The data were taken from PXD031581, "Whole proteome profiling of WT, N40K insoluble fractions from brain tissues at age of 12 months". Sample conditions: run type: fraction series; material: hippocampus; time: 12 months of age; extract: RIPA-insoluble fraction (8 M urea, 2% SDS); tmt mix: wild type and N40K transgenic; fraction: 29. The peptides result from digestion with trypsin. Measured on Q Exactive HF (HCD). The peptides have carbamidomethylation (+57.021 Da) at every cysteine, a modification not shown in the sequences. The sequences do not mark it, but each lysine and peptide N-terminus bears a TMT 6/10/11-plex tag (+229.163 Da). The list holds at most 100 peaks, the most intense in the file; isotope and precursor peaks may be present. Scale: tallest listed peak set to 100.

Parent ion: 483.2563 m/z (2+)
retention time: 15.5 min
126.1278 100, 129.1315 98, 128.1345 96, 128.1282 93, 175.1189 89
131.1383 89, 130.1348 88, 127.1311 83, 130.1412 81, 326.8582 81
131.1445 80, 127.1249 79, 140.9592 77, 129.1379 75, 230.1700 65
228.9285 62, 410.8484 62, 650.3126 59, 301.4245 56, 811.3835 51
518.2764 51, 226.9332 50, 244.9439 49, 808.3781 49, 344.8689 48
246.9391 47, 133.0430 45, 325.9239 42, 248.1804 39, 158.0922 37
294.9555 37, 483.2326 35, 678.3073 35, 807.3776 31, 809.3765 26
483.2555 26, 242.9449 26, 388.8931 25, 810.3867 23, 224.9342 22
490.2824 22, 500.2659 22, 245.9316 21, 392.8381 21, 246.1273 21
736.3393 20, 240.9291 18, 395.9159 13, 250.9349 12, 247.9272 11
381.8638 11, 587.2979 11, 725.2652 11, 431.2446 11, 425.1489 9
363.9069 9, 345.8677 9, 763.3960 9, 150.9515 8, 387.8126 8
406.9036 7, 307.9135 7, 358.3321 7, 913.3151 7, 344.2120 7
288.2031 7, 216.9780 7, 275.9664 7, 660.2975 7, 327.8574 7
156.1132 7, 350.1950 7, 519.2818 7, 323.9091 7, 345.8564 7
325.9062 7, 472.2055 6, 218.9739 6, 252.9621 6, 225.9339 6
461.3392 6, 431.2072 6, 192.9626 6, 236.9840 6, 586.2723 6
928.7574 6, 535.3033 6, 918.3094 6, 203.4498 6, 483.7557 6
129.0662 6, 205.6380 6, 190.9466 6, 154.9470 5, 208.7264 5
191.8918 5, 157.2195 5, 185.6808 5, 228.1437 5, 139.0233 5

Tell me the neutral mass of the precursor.
964.498 Da, which is the difference m/z − 1.00728 multiplied by 2.

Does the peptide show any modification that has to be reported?
None.

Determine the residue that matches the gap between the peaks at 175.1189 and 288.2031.
The gap equals 113.0842 and corresponds to leucine or isoleucine (L/I), which has a residue mass of 113.0841.

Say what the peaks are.
tag reporter 126.13
tag reporter 129.13
tag reporter 128.13
tag reporter 128.13
y1 175.12
tag reporter 131.14
tag reporter 130.13
tag reporter 127.13
tag reporter 130.14
tag reporter 131.14
tag reporter 127.12
tag reporter 129.14
tag ion 230.17
a5 650.31
b4 518.28
imm C(cam) 133.04
y1-17 158.09
b5 678.31
prec^2 483.26
a4 490.28
b4-18 500.27
b3 431.24
b2 344.21
y2 288.20
b5-18 660.30
b4 isotope 519.28
y3-17 431.21
prec^2 isotope 483.76

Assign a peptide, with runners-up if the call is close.
  GGSSCLR, 90%

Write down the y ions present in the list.
y1 and y2.